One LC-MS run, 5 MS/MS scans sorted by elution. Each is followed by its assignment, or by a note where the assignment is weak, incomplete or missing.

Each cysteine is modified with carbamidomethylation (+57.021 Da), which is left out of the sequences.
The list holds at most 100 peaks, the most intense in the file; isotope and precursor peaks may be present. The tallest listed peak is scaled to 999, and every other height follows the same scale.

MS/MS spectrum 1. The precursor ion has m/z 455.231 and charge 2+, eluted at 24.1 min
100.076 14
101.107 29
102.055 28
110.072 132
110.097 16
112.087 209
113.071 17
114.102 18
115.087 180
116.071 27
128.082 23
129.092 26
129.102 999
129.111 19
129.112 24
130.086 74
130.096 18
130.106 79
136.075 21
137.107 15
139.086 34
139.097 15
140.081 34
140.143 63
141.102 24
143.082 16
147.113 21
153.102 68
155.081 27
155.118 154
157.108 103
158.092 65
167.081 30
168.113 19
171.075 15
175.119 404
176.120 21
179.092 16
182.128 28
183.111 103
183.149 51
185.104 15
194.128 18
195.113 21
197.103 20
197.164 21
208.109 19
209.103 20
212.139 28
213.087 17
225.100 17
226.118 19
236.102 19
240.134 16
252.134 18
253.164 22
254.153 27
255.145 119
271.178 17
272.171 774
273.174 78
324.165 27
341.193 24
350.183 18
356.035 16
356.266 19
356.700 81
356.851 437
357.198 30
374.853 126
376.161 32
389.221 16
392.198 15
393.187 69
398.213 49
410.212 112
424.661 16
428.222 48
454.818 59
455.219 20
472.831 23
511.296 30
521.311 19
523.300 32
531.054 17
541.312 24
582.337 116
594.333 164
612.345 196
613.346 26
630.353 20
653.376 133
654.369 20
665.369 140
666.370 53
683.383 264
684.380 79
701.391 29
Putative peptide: KAALSS(ph)PR
Confidence: 90%
Also possible: KAALS(ph)SPR - 5%
PTMs: phosphorylation on S6; Chemical formula: C35H65N12O14P; Protein: Integrator complex subunit 3 (INTS3, Q68E01); Measured neutral mass: 908.447 Da; Order not shown by the fragments: K1-A3, L4-S6
Annotated peaks (top candidate):
| m/z | ion |
|---|---|
| 175.12 | y1 +R |
| 272.17 | y2 +P |
| 271.18 | b3 +KAA |
| 157.11 | y1-H2O |
| 158.09 | y1-NH3 |
| 255.15 | y2-NH3 |
| 341.19 | y3-H3PO4 |
| 428.22 | y4-H3PO4 |
| 541.31 | y5-H3PO4 |
| 612.35 | y6-H3PO4 |
| 683.38 | y7-H3PO4 |
| 182.13 | b2-H2O |
| 183.11 | b2-NH3 |
| 253.16 | b3-H2O |
| 254.15 | b3-NH3 |
| 101.11 | a1 |
| 112.09 | Imm-R-NH3 |
| 129.11 | Imm-R |
| 176.12 | y1 isotope |
| 273.17 | y2 isotope |
| 613.35 | y6-H3PO4 isotope |
| 684.38 | y7-H3PO4 isotope |

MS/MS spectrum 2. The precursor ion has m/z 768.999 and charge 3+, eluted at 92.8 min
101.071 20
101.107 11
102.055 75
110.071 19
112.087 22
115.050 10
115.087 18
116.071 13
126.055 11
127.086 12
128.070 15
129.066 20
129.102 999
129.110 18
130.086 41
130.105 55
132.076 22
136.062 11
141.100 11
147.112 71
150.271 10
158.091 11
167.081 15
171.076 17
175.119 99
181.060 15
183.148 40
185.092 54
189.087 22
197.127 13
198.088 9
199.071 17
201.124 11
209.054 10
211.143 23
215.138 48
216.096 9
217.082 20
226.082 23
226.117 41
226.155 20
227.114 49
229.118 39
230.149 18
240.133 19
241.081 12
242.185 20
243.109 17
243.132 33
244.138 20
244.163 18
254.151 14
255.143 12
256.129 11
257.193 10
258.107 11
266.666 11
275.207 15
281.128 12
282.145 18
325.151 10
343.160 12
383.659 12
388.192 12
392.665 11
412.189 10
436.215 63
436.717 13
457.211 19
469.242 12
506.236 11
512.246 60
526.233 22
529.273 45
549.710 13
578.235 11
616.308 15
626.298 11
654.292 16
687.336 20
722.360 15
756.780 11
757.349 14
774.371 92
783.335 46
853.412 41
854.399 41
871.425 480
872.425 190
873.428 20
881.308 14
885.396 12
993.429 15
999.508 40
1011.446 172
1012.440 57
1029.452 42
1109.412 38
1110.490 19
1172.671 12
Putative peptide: SRSGS(ph)S(ph)QELDVKPSASPQER
Confidence: 90%
Also possible: SRS(ph)GSS(ph)QELDVKPSASPQER - 5%
PTMs: phosphorylation on S5 and phosphorylation on S6; Chemical formula: C86H147N29O41P2; Protein: Serine/arginine repetitive matrix protein 2 (SRRM2, Q9UQ35); Measured neutral mass: 2303.975 Da; Order not shown by the fragments: S1-G4, S5-V11, P17-E19
Annotated peaks (top candidate):
| m/z | ion |
|---|---|
| 175.12 | y1 +R |
| 529.27 | y4 +PQE |
| 616.31 | y5 +S |
| 687.34 | y6 +A |
| 774.37 | y7 +S |
| 871.43 | y8 +P |
| 436.22 | y8^2+ |
| 999.51 | y9 +K |
| 388.19 | b4 |
| 158.09 | y1-NH3 |
| 512.25 | y4-NH3 |
| 757.35 | y7-NH3 |
| 853.41 | y8-H2O |
| 854.40 | y8-NH3 |
| 227.11 | b2-NH3 |
| 457.21 | b5-H3PO4 |
| 881.31 | b8-H3PO4 |
| 1109.41 | b10-H3PO4 |
| 256.13 | int(PSA) |
| 343.16 | int(PSAS) |
| 101.07 | Imm-Q |
| 101.11 | Imm-K |
| 102.06 | Imm-E |
| 112.09 | Imm-R-NH3 |
| 436.72 | y8^2+ isotope |
| 872.43 | y8 isotope |
| 873.43 | y8 2nd isotope |

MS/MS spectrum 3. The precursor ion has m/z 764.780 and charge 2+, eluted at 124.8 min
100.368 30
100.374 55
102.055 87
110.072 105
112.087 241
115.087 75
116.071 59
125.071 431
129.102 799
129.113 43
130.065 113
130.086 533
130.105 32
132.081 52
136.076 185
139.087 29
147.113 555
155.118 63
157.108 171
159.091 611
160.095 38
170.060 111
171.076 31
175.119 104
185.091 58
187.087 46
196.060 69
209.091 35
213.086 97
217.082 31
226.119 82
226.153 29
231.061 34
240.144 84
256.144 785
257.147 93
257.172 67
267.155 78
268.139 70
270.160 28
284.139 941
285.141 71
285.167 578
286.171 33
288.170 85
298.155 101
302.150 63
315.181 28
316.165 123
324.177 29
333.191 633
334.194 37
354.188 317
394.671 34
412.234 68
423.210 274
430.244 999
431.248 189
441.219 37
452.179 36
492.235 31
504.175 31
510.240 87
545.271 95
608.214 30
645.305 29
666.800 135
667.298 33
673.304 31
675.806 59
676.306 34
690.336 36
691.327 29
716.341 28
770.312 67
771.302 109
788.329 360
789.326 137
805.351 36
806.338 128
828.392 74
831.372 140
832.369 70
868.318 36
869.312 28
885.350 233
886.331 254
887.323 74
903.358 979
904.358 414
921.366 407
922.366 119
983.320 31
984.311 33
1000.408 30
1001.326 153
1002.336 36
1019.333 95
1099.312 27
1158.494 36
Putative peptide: RQS(ph)SS(ph)YDDPWK
Confidence: 75%
Also possible: RQSS(ph)S(ph)YDDPWK - 15%; RQS(ph)S(ph)SYDDPWK - 5%
Protein: RalBP1-associated Eps domain-containing protein 1 (REPS1, Q96D71); Measured neutral mass: 1527.545 Da
Annotated peaks (top candidate):
| m/z | ion |
|---|---|
| 147.11 | y1 +K |
| 333.19 | y2 +W |
| 430.24 | y3 +P |
| 545.27 | y4 +D |
| 285.17 | b2 +RQ |
| 1099.31 | b8 |
| 129.10 | y1-H2O |
| 130.09 | y1-NH3 |
| 315.18 | y2-H2O |
| 316.17 | y2-NH3 |
| 412.23 | y3-H2O |
| 805.35 | y6-H2O |
| 806.34 | y6-NH3 |
| 267.16 | b2-H2O |
| 268.14 | b2-NH3 |
| 354.19 | b3-H3PO4 |
| 441.22 | b4-H3PO4 |
| 608.21 | b5-H3PO4 |
| 1001.33 | b8-H3PO4 |
| 129.11 | a1 |
| 257.17 | a2 |
| 112.09 | Imm-R-NH3 |
| 136.08 | Imm-Y |
| 159.09 | Imm-W |
| 160.10 | Imm-W isotope |
| 286.17 | b2 isotope |
| 334.19 | y2 isotope |
| 431.25 | y3 isotope |
| 1002.34 | b8-H3PO4 isotope |

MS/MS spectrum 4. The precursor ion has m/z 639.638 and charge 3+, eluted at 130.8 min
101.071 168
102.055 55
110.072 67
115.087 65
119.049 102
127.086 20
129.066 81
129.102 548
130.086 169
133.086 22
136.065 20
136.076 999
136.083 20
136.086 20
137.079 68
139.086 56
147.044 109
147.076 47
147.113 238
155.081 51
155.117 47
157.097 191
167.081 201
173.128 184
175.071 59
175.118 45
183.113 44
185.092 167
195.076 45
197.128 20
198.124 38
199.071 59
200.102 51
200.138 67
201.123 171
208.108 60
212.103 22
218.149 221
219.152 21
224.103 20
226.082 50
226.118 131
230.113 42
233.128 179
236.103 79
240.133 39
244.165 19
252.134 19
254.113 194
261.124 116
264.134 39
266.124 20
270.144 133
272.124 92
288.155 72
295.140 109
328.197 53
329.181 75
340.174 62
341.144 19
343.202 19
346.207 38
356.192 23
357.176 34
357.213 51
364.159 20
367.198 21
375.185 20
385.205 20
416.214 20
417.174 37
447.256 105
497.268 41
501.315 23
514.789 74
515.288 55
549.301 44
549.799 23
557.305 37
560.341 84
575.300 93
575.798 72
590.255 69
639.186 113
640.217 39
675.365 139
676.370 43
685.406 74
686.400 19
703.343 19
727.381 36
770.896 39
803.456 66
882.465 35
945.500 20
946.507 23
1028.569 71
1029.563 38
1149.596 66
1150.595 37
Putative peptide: YPSSISSS(ph)PQKDLTQAK
Confidence: 90%
PTMs: phosphorylation on S8; Chemical formula: C79H130N21O32P; Protein: Ubiquitin-associated protein 2-like (UBAP2L, Q14157); Measured neutral mass: 1915.892 Da; Order not shown by the fragments: Y1-P2, S3-S8, P9-Q10
Annotated peaks:
| m/z | ion |
|---|---|
| 147.11 | y1 +K |
| 218.15 | y2 +A |
| 346.21 | y3 +Q |
| 447.26 | y4 +T |
| 560.34 | y5 +L |
| 675.37 | y6 +D |
| 803.46 | y7 +K |
| 1028.57 | y9 +PQ |
| 514.79 | y9^2+ |
| 261.12 | b2 +YP |
| 129.10 | y1-H2O |
| 130.09 | y1-NH3 |
| 200.14 | y2-H2O |
| 201.12 | y2-NH3 |
| 328.20 | y3-H2O |
| 329.18 | y3-NH3 |
| 549.30 | y10-H3PO4^2+ |
| 417.17 | b4-H2O |
| 233.13 | a2 |
| 254.11 | int(PSS-H2O) |
| 270.14 | int(SSI-H2O) |
| 272.12 | int(PSS) |
| 288.16 | int(SSI) |
| 357.21 | int(KDL) |
| 375.19 | int(SSIS) |
| 385.21 | int(PSSI) |
| 101.07 | Imm-Q |
| 136.08 | Imm-Y |
| 137.08 | Imm-Y isotope |
| 219.15 | y2 isotope |
| 515.29 | y9^2+ isotope |
| 549.80 | y10-H3PO4^2+ isotope |
| 676.37 | y6 isotope |

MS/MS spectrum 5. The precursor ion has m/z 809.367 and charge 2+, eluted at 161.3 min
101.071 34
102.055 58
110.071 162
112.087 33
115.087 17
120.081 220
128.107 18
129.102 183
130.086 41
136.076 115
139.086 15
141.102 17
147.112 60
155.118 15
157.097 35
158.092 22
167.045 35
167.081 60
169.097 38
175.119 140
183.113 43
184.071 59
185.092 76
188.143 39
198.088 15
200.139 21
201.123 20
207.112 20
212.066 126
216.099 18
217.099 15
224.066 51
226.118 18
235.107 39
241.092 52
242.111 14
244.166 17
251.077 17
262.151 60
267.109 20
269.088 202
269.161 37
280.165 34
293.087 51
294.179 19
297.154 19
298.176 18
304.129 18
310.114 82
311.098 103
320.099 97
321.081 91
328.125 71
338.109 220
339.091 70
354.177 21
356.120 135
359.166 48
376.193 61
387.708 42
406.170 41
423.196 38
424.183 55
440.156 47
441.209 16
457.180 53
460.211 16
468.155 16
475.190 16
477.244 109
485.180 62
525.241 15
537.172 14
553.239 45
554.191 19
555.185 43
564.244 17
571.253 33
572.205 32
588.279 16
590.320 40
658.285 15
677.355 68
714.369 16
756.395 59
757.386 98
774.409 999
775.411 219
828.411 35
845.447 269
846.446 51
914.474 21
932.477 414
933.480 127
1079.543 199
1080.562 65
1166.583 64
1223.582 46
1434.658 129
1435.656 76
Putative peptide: LS(ph)NGSFSAPSLTNSR
Confidence: 98%
PTMs: phosphorylation on S2; Chemical formula: C64H105N20O27P; Protein: Serine/threonine-protein kinase D3 (PRKD3, O94806); Measured neutral mass: 1616.719 Da; Order not shown by the fragments: L1-G4
Annotated peaks:
| m/z | ion |
|---|---|
| 175.12 | y1 +R |
| 262.15 | y2 +S |
| 376.19 | y3 +N |
| 477.24 | y4 +T |
| 590.32 | y5 +L |
| 677.36 | y6 +S |
| 774.41 | y7 +P |
| 387.71 | y7^2+ |
| 845.45 | y8 +A |
| 932.48 | y9 +S |
| 1079.54 | y10 +F |
| 1166.58 | y11 +S |
| 158.09 | y1-NH3 |
| 359.17 | y3-NH3 |
| 460.21 | y4-NH3 |
| 756.40 | y7-H2O |
| 757.39 | y7-NH3 |
| 828.41 | y8-NH3 |
| 914.47 | y9-H2O |
| 183.11 | b2-H3PO4 |
| 297.15 | b3-H3PO4 |
| 354.18 | b4-H3PO4 |
| 441.21 | b5-H3PO4 |
| 588.28 | b6-H3PO4 |
| 141.10 | int(AP-CO) |
| 157.10 | int(PS-CO) |
| 167.08 | int(PS-H2O) |
| 169.10 | int(AP) |
| 185.09 | int(PS) |
| 198.09 | int(TN-H2O) |
| 201.12 | int(SL) |
| 207.11 | int(SF-CO) |
| 216.10 | int(TN) |
| 235.11 | int(SF) |
| 280.17 | int(PSL-H2O) |
| 298.18 | int(PSL) |
| 406.17 | int(NGSF) |
| 112.09 | Imm-R-NH3 |
| 120.08 | Imm-F |
| 775.41 | y7 isotope |
| 846.45 | y8 isotope |
| 933.48 | y9 isotope |

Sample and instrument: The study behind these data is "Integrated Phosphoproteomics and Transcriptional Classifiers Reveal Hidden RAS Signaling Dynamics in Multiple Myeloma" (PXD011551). Species sampled: Homo sapiens. The sample: health: multiple myeloma; strain: MM.1S; extract: phosphopeptide enrichment (Fe3+-IMAC). Digestion was done with trypsin. Mass spectrometer: Q Exactive Plus. Fragmentation method: HCD.